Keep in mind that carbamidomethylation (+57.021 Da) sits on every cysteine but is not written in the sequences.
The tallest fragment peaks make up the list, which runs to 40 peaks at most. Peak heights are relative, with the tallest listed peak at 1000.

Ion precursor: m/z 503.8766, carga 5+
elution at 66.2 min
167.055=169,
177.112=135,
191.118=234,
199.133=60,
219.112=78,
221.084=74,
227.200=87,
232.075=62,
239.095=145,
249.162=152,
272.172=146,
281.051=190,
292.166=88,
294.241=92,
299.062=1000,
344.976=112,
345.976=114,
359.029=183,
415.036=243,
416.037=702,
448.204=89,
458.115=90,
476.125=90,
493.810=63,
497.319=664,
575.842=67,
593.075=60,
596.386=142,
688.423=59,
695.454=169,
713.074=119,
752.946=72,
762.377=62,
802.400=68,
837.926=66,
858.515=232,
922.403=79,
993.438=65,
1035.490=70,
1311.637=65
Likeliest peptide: FACFERTVELLYKYVVPKPR (confidence 99%)
Mods: only the fixed ones; Molecular formula: C119H183N29O29S; Theoretical neutral mass: 2514.3457 Da; Explained intensity: 33%; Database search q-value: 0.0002; From protein: Phosphate carrier protein, mitochondrial (Mpcp2, Q9XZE4); Protein's organism: Drosophila melanogaster; Residues the ladder does not order: F1-A2, F4-V8, L10-Y12, P17-K18, P19-R20
Labelled peaks: y2 at 272.172; y4 at 497.319; y4²⁺ at 249.162; y5 at 596.386; y6 at 695.454; y7 at 858.515; y8²⁺ at 493.810; y11²⁺ at 688.423; y12²⁺ at 752.946; y17³⁺ at 713.074; b2 at 219.112; a2 at 191.118

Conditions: Sample organism: Drosophila melanogaster. Experimental condition: material: ovary; extract: streptavidin-enriched biotinylated peptides. Cleavage enzyme: trypsin. Spectra were recorded on Orbitrap Eclipse using HCD fragmentation.